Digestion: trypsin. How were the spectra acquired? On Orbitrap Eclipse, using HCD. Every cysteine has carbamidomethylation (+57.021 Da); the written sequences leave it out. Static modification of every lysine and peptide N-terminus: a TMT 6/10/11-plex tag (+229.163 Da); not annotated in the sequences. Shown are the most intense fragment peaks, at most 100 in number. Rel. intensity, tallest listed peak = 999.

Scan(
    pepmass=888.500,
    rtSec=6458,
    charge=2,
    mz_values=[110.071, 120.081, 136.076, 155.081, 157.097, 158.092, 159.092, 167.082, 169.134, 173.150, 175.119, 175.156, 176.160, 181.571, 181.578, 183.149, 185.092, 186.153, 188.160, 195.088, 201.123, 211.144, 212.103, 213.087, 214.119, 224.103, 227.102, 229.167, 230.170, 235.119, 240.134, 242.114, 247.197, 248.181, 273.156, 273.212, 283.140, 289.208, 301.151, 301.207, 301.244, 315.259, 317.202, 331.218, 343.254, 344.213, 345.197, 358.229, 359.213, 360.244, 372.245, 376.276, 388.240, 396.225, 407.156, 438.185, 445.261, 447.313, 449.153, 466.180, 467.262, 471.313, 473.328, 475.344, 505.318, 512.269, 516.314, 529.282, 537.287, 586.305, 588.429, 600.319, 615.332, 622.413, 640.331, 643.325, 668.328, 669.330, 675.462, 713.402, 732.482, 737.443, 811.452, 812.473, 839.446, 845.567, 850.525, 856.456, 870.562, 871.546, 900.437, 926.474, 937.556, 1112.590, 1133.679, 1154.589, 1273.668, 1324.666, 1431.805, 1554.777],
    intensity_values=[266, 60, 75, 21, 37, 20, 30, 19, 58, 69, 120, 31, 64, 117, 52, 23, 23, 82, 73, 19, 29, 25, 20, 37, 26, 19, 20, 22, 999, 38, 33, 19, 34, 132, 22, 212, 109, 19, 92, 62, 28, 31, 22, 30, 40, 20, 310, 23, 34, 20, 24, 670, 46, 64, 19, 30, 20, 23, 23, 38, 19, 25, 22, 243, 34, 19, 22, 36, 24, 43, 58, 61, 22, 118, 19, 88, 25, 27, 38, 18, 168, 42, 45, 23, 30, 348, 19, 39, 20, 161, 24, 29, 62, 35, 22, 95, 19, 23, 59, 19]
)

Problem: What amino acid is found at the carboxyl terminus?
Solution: Lysine (K)

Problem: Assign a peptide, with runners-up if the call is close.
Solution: DPSGGPVSLDFVK
Match confidence: high

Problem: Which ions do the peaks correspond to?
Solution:
  230.170 intact tag
  376.276 y1
  345.197 b1
  475.344 y2
  622.413 y3
  1154.589 b10
  643.325 b5
  937.556 y6
  120.081 immonium F
  1431.805 y12
  811.452 a7
  586.305 b4
  737.443 y4
  529.282 b3
  839.446 b7
  926.474 b8
  1133.679 y8
  615.332 a5
  317.202 a1
  212.103 internal GGP
  224.103 internal PSG-H2O
  242.114 internal PSG
  512.269 internal PVSLD
  850.525 y5

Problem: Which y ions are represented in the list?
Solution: y1, y2, y3, y4, y5, y6, y8 and y12.

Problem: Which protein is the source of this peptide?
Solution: Sarcosine dehydrogenase, mitochondrial (Sardh, Q99LB7), residues 873 to 885.

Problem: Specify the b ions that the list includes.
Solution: b1, b3, b4, b5, b7, b8 and b10.

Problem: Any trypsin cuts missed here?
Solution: No, none.